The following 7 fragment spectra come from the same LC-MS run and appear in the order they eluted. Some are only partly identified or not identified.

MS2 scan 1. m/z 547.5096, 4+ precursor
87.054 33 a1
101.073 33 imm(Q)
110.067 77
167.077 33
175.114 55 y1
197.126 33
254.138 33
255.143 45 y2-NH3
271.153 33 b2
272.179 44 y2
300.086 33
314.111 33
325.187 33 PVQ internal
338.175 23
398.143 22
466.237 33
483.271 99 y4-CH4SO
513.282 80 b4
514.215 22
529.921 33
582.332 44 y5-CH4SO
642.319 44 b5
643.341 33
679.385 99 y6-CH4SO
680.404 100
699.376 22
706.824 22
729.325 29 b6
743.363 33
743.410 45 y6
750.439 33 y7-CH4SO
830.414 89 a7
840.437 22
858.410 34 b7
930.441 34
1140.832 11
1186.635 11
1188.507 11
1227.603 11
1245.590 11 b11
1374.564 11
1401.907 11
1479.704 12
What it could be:
1. NRLEESEASNDQAPVQM(ox)PR [highly likely, 90%]

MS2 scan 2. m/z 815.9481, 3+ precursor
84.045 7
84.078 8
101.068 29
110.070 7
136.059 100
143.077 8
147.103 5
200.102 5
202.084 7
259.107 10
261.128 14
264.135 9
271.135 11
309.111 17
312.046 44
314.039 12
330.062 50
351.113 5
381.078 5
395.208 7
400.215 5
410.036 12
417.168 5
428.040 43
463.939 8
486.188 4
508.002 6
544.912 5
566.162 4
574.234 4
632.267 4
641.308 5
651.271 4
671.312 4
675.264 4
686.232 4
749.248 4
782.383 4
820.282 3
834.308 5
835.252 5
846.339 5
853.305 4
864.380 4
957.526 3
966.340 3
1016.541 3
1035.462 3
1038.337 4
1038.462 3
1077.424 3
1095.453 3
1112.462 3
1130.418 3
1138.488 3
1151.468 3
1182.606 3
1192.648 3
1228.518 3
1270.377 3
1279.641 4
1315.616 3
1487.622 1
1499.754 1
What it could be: unidentified

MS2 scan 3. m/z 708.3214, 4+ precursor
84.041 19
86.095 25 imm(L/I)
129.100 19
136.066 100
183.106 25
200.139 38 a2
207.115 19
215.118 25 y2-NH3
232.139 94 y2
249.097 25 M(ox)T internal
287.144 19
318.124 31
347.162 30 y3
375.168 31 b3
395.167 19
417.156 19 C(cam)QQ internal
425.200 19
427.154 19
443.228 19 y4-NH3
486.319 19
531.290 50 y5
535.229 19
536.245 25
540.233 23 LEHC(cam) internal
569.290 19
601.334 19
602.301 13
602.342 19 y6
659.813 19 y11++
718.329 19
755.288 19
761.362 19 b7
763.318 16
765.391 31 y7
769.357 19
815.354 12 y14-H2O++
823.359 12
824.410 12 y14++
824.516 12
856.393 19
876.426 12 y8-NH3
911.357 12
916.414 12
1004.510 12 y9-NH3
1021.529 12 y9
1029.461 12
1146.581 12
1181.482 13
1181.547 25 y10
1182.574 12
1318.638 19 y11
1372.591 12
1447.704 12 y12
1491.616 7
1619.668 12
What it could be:
1. NLM(ox)TVGEM(ox)SSTSLEHC(cam)QQYAALDGR [highly likely, 90%]

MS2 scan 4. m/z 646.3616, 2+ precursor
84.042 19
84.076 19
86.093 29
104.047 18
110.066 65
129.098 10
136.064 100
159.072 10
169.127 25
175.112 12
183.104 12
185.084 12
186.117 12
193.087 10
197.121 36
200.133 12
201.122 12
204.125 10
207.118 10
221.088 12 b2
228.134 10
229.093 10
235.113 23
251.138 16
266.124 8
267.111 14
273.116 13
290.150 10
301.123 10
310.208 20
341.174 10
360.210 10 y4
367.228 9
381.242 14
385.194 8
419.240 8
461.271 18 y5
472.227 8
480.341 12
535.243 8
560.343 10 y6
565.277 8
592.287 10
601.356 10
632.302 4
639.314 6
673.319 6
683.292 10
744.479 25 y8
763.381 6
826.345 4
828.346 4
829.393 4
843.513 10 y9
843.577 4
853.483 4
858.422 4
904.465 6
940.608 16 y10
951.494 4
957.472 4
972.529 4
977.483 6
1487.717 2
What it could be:
1. YGMPVLAVTGVGK [highly likely, 90%]

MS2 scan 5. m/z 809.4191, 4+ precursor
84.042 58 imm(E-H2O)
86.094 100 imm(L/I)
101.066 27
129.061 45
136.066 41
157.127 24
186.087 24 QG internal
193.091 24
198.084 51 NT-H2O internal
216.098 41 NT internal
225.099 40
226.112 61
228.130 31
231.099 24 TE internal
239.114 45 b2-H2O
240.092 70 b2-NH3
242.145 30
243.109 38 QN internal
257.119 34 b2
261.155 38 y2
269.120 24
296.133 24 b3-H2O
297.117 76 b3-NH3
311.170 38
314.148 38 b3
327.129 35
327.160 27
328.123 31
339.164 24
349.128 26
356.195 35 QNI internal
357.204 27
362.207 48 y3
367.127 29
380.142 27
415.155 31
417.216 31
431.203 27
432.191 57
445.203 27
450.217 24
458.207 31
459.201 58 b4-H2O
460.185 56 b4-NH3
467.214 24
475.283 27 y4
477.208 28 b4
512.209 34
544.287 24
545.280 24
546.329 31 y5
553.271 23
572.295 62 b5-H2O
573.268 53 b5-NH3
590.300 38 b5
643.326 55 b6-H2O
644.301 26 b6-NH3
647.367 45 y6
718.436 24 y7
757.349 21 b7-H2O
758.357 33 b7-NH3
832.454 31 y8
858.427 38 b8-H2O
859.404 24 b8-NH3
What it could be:
1. QQGYLANTEASGAQNIQLVLSTDNATALTNK [highly likely, 90%]

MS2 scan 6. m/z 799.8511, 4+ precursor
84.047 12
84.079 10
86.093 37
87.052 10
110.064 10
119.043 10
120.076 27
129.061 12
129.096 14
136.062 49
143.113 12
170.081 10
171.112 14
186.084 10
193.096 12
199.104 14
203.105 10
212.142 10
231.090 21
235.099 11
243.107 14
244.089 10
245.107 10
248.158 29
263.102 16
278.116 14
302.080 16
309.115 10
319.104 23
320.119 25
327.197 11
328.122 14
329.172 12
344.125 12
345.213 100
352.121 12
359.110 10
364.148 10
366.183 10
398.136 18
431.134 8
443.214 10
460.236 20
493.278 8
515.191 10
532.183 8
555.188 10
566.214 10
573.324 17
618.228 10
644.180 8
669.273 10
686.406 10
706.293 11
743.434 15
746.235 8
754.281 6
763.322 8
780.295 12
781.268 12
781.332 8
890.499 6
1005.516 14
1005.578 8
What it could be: unidentified

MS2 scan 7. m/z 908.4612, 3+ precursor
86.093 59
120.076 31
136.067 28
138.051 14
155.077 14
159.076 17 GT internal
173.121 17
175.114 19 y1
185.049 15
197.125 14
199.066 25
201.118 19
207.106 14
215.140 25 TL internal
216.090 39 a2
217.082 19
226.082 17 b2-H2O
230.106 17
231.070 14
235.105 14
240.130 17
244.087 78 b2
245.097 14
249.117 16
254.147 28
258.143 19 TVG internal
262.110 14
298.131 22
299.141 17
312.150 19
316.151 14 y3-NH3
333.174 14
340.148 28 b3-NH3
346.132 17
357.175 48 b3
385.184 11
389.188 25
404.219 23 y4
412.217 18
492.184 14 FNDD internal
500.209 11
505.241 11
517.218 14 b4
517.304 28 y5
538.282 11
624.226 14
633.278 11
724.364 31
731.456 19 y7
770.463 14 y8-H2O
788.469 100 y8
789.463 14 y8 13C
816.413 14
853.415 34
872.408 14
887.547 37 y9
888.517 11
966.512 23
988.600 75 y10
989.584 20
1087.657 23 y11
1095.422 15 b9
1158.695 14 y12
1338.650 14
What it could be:
1. NEIC(cam)SFNDDIQGTAAVTVGTLIAASR [almost certain, 99%]

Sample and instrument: Phosphoproteomic-style LC-MS/MS runs of what is probably Klebsiella pneumoniae, with peptides enriched by hydroxy acid-modified metal oxide chromatography (HAMMOC). Runs include enriched samples, a precipitate fraction and a magA-labelled sample set, each in duplicate. Phosphopeptide enrichment by HAMMOC (hydroxy acid-modified metal oxide chromatography) followed by LC-MS/MS; some runs analyse a precipitate fraction. Proteins were cut into peptides with trypsin.